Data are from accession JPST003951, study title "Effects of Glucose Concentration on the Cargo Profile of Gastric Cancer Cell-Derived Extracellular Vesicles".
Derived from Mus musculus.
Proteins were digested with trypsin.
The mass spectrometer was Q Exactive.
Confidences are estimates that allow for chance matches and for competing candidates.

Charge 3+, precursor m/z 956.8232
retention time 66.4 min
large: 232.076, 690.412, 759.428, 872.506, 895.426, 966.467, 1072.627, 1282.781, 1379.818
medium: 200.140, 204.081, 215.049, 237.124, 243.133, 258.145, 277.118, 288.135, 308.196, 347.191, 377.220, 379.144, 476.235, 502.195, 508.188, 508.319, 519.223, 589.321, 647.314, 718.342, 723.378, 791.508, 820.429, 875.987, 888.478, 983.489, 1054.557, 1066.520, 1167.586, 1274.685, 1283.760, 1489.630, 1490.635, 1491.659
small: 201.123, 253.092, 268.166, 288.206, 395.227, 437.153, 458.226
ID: AC[Carbamidomethyl]FEYTAKPSGYNPPISILGILEAEK (confidence 0.90)
Modified residues: carbamidomethylation on C2 | Molecular formula: C131H202N30O40S | Backbone bonds with an ion: 10 of 25 | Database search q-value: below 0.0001 | Stretches of unproven order: A1-C2, Y5-N13, P14-I16, S17-I18, G20-I21, A24-K26
Peak identities: y3 = 347.191, y4 = 476.235, y5 = 589.321, y7 = 759.428, y8 = 872.506, y10 = 1072.627, y13 = 1379.818, y13(2+) = 690.412, b2 = 232.076, b3 = 379.144, b4 = 508.188, y2-18 = 258.145, y4-18 = 458.226, a2 = 204.081, internal AK = 200.140, internal IS = 201.123, internal LE = 243.133, internal FE = 277.118, internal PPI = 308.196, internal PPIS = 395.227, internal C[Carbamidomethyl]FE = 437.153, internal PSGYN = 519.223